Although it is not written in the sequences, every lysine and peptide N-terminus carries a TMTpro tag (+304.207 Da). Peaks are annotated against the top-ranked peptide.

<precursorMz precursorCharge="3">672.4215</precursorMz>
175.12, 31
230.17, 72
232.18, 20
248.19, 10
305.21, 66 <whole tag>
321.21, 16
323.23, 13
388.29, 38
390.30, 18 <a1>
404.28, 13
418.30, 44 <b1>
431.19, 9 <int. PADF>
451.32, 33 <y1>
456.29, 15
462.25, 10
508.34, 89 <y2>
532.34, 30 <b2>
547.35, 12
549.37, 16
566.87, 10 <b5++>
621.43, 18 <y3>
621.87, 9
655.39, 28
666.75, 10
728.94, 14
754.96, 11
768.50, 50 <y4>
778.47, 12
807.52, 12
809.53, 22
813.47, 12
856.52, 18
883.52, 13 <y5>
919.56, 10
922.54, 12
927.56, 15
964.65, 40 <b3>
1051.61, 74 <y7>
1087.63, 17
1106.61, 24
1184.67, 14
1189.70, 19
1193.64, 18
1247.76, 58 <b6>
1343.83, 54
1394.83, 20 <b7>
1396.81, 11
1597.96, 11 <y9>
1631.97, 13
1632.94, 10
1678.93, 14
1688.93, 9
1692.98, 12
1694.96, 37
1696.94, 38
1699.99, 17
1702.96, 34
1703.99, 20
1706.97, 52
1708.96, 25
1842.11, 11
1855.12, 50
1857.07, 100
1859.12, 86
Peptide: LNKPADFIGK
Confidence in the match: 0.99
PTMs: only the fixed ones | Chemical formula: C75[13C]21H158N16[15N]6O23 | Monoisotopic mass: 2014.2397 Da | Cleavages seen: 8 of 9 | Precursor neutral mass: 2014.243 Da

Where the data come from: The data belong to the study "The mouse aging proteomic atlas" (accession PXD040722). The sample material stems from Mus musculus. Sample conditions: strain: C57BL/6J; genotype: wild type; mixed in run: ages 6, 15, 24 and 30 months. The enzyme used for digestion was trypsin. Tandem mass spectra were obtained on Orbitrap Fusion Lumos.